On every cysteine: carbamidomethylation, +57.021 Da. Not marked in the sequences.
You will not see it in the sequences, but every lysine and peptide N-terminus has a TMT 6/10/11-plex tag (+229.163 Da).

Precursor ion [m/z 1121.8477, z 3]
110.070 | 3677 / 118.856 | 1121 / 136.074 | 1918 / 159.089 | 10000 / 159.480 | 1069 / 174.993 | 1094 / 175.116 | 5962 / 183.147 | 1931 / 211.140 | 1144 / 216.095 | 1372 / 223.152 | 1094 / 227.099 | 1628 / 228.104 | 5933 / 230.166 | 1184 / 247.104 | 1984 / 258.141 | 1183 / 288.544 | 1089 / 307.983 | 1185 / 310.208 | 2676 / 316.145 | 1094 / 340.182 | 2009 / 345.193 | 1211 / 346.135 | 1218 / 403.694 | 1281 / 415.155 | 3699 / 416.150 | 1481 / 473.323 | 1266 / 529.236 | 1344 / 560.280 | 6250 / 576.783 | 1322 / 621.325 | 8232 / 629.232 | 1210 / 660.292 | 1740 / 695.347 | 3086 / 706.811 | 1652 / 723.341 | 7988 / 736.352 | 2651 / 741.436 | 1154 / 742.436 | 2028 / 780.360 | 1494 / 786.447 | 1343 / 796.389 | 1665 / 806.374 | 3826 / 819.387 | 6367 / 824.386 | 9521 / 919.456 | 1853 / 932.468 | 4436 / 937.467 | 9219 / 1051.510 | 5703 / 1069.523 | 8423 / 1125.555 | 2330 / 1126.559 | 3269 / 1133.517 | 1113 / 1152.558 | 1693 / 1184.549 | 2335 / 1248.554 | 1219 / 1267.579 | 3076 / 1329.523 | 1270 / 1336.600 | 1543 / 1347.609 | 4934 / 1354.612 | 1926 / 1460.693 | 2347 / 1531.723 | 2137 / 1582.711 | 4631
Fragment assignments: 110.07 = imm. H; 136.07 = imm. Y; 159.09 = imm. W; 175.12 = y1; 216.10 = internal-TN; 230.17 = intact tag; 316.15 = internal-DSL; 345.19 = b1; 416.15 = internal-YDH; 529.24 = internal-LYDH; 560.28 = b3; 621.33 = y5; 695.35 = a4; 723.34 = b4; 736.35 = y6; 796.39 = a5; 806.37 = b5-H2O; 819.39 = y7-CH4SO; 824.39 = b5; 919.46 = b6-H2O; 932.47 = y8-CH4SO; 937.47 = b6; 1051.51 = b7; 1069.52 = y9-CH4SO; 1133.52 = y9; 1152.56 = b8; 1184.55 = y10-CH4SO; 1248.55 = y10; 1267.58 = b9; 1336.60 = b10-H2O; 1347.61 = y11-CH4SO; 1354.61 = b10; 1460.69 = y12-CH4SO; 1531.72 = y13-CH4SO; 1582.71 = b12
Proposed peptides:
* DTNYTLNTDSLDWALYDHLM[Oxidation]DFLADR (high)
Molecular formula: C146[13C]4H220N35[15N]O50S
Calculated monoisotopic mass: 3362.5604 Da
Precursor mass error: -11.6 ppm
Intensity explained: 72%
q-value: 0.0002
From protein: Complement component 1 Q subcomponent-binding protein, mitochondrial (C1qbp, O35658)
Position in protein: 217-242
Organism: Mus musculus
Stretches of unproven order: T2-N3, L11-D12, W13-Y16, H18-M20, F22-D25

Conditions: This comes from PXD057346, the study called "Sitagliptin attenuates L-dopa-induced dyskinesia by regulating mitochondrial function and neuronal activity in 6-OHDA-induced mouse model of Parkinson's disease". The sample is from Mus musculus. Sample conditions: run type: fraction series; material: striatum; mixed conditions: vehicle + L-dopa and sitagliptin + L-dopa; fraction: fraction 09. For digestion, trypsin was used. For these measurements the instrument was Orbitrap Exploris 240 and fragmentation was done by HCD.